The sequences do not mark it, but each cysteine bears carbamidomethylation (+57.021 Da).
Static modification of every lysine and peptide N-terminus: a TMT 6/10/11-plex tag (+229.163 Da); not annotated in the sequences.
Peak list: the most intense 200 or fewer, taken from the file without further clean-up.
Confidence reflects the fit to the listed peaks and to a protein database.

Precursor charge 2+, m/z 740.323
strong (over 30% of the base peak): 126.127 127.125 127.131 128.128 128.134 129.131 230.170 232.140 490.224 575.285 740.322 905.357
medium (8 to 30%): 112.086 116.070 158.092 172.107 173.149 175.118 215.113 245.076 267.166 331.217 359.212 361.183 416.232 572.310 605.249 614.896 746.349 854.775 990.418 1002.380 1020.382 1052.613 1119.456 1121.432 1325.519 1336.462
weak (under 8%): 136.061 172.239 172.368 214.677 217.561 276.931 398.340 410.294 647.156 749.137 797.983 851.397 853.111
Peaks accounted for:
175.12: y1
232.14: y2
361.18: y3
490.22: y4
605.25: y5
905.36: y8
1020.38: y9
1121.43: y10
359.21: b1
575.29: b3
746.35: b5
990.42: b7
1119.46: b8
158.09: y1-NH3
215.11: y2-NH3
1002.38: y9-H2O
331.22: a1
740.32: prec(2+)
245.08: ED internal
112.09: R-NH3 immonium
230.17: whole tag
126.13: tag reporter
127.13: tag reporter
127.13: tag reporter
128.13: tag reporter
128.13: tag reporter
129.13: tag reporter
Match: ETN(deam)GNEDEEGR
Probability correct: 99%
Formula: C54[13C]4H91N16[15N]O28
Share of listed intensity explained: 82%
Bonds covered: 9 of 10
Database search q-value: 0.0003
Protein: Probable ATP-dependent RNA helicase DDX23 (DDX23, Q9BUQ8)

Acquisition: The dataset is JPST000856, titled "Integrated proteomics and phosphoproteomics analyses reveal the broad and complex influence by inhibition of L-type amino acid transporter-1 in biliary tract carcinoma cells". Taxon: Homo sapiens. Conditions of this sample: strain: HuCCT1; material: biliary tract cancer cells; extract: whole proteome. Digested with trypsin. Spectra were acquired on Q Exactive.